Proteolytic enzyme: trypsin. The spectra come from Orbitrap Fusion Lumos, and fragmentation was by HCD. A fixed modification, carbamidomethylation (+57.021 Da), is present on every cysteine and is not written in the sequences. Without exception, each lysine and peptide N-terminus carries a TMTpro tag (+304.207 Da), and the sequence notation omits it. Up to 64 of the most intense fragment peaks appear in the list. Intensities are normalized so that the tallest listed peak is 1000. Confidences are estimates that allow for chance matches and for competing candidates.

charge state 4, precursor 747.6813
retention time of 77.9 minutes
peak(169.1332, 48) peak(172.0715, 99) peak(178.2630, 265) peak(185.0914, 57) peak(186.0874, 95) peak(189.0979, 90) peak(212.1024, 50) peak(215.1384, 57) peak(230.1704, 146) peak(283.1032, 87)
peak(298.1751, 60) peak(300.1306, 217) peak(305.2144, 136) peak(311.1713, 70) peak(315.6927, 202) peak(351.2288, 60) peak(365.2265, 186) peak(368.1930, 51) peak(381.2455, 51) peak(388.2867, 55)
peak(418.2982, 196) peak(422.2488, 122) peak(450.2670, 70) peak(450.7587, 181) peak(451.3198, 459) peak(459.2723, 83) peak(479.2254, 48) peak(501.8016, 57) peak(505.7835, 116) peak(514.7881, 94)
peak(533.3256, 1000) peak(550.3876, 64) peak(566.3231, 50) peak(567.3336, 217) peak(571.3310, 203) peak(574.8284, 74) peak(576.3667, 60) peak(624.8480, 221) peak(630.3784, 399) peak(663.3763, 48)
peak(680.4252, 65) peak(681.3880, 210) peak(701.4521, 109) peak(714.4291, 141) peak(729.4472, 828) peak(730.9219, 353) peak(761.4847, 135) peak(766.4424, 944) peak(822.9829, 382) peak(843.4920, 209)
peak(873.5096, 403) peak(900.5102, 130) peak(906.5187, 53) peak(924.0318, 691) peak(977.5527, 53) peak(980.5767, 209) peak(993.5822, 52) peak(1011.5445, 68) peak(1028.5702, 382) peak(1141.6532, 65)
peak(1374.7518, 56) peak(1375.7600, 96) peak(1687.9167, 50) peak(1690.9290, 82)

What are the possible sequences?
IDPVNGQITTIAVLDRESPNVK [99%]

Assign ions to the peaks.
- 533.33: b(2)
- 766.44: y(11)²⁺
- 729.45: b(4)
- 924.03: y(14)²⁺
- 451.32: y(1)
- 873.51: y(13)²⁺
- 630.38: b(3)
- 822.98: y(12)²⁺
- 1028.57: b(7)
- 730.92: y(10)²⁺
- 624.85: y(8)²⁺
- 300.13: NGQ internal
- 567.33: y(7)²⁺
- 681.39: y(9)²⁺
- 980.58: y(15)²⁺
- 843.49: b(5)
- 418.30: b(1)
- 305.21: whole tag
- 761.48: y(4)
- 900.51: b(6)
- 701.45: a(4)
- 172.07: NG internal
- 186.09: GQ internal
- 311.17: PVN internal
- 1011.54: b(7)-NH3
- 1141.65: b(8)
- 550.39: y(2)
- 185.09: SP internal
- 215.14: IT internal
- 977.55: y(6)
- 368.19: PVNG internal
- 381.25: y(4)²⁺
- 212.10: PN internal

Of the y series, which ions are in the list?
y1, y2, y4, y6, y7, y8, y9, y10, y11, y12, y13, y14 and y15.

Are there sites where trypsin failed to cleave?
1, located after R16.

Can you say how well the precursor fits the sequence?
m/z calculated: 747.6810. Resulting error: +0.4 ppm.

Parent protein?
Cadherin-2 (Cdh2, P15116), residues 546 to 567.